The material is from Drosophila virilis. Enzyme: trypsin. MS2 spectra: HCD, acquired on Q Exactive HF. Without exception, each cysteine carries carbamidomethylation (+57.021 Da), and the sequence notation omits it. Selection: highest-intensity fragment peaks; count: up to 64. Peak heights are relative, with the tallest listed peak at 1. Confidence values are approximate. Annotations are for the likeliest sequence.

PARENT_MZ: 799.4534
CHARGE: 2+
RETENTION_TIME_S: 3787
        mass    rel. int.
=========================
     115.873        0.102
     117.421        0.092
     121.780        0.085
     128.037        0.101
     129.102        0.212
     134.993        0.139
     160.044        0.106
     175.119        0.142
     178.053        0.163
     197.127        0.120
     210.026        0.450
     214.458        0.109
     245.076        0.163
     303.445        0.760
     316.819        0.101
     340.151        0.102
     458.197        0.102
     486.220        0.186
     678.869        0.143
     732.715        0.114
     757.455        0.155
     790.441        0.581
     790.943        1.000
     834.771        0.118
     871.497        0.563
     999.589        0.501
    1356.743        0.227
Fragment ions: y1+ at 175.119, y6+ at 757.455, y7+ at 871.497, y8+ at 999.589, y11+ at 1356.743, y11++ at 678.869, b4+ at 486.220, b3-NH3+ at 340.151, p-H2O++ at 790.441, int DE at 245.076, p-H2O++ isotope at 790.943
Interpretation: QLDELKNELLNLR, probability 99%
Modified residues: none; Intensity explained: 57%; Species: Drosophila virilis